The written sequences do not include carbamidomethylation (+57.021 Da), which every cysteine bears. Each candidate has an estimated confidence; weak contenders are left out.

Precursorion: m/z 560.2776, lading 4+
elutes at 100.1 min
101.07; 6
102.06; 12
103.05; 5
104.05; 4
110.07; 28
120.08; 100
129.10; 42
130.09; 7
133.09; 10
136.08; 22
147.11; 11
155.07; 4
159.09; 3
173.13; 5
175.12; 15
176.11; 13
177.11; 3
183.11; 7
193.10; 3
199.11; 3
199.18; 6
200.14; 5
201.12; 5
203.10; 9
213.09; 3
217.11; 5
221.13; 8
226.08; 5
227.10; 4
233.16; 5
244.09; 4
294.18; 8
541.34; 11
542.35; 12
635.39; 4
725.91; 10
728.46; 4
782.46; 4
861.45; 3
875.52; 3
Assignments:
* 147.11 = y1 +K
* 294.18 = y2 +F
* 129.10 = y1-18
* 130.09 = y1-17
* 221.13 = a2
* 102.06 = Imm-E
* 104.05 = Imm-M
* 110.07 = Imm-H
* 120.08 = Imm-F
Interpretation: FTENDSEKVDRLMELHFK
Posterior probability: 0.60
Other possibilities: something else (0.40)
Observed mass: 2237.081 Da

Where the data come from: Source organism: Homo sapiens. Proteolysis: trypsin. The experiment used HCD for fragmentation.